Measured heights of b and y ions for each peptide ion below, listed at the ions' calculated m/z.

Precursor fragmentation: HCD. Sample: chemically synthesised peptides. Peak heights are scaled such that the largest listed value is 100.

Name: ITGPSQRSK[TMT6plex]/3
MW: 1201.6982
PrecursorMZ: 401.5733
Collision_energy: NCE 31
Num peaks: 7
215.139 6 b2
376.276 5 y1
417.753 5 y5^2
463.308 4 y2
466.280 12 y6^2
494.790 96 y7^2
545.314 100 y8^2

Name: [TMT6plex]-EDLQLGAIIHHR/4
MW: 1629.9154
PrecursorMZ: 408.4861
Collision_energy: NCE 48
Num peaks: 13
175.119 33 y1
225.122 17 y3^2
281.664 2 y4^2
312.178 18 y2
359.213 27 b1
449.237 20 y3
474.240 100 b2
562.321 15 y4
587.324 8 b3
675.405 3 y5
715.382 2 b4
746.442 1 y6
803.464 3 y7

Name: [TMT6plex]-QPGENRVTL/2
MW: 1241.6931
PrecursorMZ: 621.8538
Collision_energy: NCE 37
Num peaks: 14
132.102 2 y1
233.150 10 y2
358.229 100 b1
443.243 2 y8^2
455.282 1 b2
456.248 20 b6^2
505.783 5 b7^2
512.303 7 b3
556.307 7 b8^2
602.362 21 y5
641.346 20 b4
755.389 6 b5
788.426 4 y7
885.479 71 y8

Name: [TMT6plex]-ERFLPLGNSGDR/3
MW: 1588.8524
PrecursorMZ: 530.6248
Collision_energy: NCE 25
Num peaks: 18
175.119 39 y1
258.161 7 b2^2
331.695 5 b3^2
388.237 12 b4^2
408.204 16 y8^2
436.763 2 b5^2
493.305 7 b6^2
521.816 3 b7^2
548.242 2 y5
578.837 5 b8^2
605.264 13 y6
616.331 3 y11^2
622.353 4 b9^2
650.864 7 b10^2
708.378 100 b11^2
775.466 3 b4
815.401 19 y8
928.485 2 y9